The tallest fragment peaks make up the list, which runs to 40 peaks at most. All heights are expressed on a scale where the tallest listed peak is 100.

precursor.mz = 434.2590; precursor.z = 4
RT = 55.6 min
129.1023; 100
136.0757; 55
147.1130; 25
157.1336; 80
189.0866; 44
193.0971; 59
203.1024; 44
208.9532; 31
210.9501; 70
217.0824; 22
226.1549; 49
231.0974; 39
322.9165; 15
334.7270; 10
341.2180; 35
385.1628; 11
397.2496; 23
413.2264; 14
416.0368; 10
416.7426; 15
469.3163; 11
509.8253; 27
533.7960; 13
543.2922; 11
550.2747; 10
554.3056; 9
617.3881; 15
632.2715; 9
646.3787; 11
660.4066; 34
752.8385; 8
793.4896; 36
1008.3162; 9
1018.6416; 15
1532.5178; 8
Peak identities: 147.1130 y1 +K | 341.2180 y3 +PP | 469.3163 y4 +K | 793.4896 y7 +PVQ | 397.2496 y7++ | 1018.6416 y9 +PK | 509.8253 y9++ | 660.4066 y12++ +STL | 129.1023 y1-H2O | 226.1549 y2-H2O | 157.1336 a2
Putative peptide: ALTESTLPKPVQKPPK
Assignment confidence: very likely
Mods: none
Mass error: -1.1 ppm
Cleavages seen: 6 of 15
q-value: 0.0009
From protein: Double-stranded RNA-binding protein Staufen homolog 2 (STAU2, Q9NUL3)
Species: Homo sapiens
Residues whose order the peaks leave open: A1-E4, S5-L7, P8-K9, P10-Q12

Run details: Sample organism: Homo sapiens. Protease for the digest: trypsin. Acquired on Orbitrap Exploris 480 with HCD.